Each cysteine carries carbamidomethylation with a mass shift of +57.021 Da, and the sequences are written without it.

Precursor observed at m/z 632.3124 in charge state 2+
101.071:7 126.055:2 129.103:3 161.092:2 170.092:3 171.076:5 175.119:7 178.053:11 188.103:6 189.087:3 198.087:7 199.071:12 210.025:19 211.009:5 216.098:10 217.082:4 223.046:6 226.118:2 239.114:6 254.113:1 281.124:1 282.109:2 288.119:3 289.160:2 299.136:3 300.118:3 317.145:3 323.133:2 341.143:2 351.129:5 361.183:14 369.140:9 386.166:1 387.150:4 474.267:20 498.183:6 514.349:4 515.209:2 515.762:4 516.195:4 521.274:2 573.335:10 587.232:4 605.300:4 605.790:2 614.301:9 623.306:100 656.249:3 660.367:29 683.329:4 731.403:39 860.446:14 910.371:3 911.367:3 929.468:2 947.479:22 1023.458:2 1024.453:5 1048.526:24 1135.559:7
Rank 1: QSTSEASVLGER
Estimated probability: 0.99
Calculated monoisotopic mass: 1262.6103 Da; Mass error: -0.0 ppm; Bond coverage: 10 of 11; Protein match: Zinc finger protein 485 (ZNF485, Q8NCK3); Order taken from the database: G10-E11
What each peak is: {"y1+": 175.119, "y3+": 361.183, "y4+": 474.267, "y5+": 573.335, "y6+": 660.367, "y7+": 731.403, "y8+": 860.446, "y9+": 947.479, "y10+": 1048.526, "y11+": 1135.559, "b2+": 216.098, "b3+": 317.145, "y9-H2O+": 929.468, "y10-H2O++": 515.762, "b2-H2O+": 198.087, "b2-NH3+": 199.071, "b3-H2O+": 299.136, "b3-NH3+": 300.118, "b4-H2O+": 386.166, "b4-NH3+": 387.150, "b5-H2O+": 515.209, "b5-NH3+": 516.195, "b6-NH3+": 587.232, "a1+": 101.071, "a2+": 188.103, "parent-H2O++": 623.306, "internal ST-CO": 161.092, "internal ST-H2O": 171.076, "internal ST": 189.087, "internal SE": 217.082, "internal SEA": 288.119}

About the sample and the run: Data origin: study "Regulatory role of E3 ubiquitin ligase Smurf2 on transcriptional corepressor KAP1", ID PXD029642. Origin (species): Homo sapiens. Peptides were produced with trypsin as the protease. Note that the data were acquired on Q Exactive with HCD fragmentation.